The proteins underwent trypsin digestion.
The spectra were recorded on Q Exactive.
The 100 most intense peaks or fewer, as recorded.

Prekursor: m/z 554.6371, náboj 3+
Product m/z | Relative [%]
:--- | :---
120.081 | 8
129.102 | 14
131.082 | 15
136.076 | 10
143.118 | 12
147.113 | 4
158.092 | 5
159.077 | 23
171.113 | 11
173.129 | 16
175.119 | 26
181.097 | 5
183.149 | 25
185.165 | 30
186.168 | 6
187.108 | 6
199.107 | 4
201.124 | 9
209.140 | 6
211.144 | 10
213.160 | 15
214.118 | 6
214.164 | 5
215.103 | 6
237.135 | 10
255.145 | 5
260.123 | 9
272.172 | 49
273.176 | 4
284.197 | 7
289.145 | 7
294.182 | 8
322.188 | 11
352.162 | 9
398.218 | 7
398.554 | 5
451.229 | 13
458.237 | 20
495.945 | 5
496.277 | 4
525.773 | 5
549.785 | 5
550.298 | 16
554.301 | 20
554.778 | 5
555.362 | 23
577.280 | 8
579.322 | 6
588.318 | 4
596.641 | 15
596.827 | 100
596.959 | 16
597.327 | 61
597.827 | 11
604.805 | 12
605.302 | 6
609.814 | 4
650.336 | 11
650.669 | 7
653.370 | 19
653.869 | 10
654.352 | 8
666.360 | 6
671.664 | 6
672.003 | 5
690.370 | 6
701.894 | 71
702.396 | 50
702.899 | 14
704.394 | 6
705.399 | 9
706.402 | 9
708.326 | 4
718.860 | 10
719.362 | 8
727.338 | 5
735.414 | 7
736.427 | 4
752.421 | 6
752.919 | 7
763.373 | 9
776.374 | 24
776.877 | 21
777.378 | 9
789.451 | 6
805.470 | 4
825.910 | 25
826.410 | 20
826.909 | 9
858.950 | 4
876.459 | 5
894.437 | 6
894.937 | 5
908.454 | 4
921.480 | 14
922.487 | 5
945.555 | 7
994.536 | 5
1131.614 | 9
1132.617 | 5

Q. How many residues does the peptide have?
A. Length: 16 residues.

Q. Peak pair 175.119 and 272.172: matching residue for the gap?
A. Between the peaks lies a gap of 97.053, matching proline (P), for which the residue mass is 97.053.

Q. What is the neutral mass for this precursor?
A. It comes to 1660.889 Da, via (m/z − 1.00728) × 3.

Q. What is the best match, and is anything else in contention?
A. SATPLPVRLPGDGEPR
Confidence: 0.99

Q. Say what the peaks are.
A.
- 131.082: a2
- 158.092: y1-NH3
- 159.077: b2
- 175.119: y1
- 255.145: y2-NH3
- 260.123: b3
- 272.172: y2
- 273.176: y2 iso1
- 458.237: y4
- 588.318: y11-NH3 2+
- 596.827: y11 2+
- 597.327: y11 2+ iso1
- 597.827: y11 2+ iso2
- 653.370: y12 2+
- 653.869: y12 2+ iso1
- 701.894: y13 2+
- 702.396: y13 2+ iso1
- 702.899: y13 2+ iso2
- 727.338: y7
- 752.421: y14 2+
- 752.919: y14 2+ iso1

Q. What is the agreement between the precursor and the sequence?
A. The error is -0.1 ppm, given a calculated m/z of 554.6372.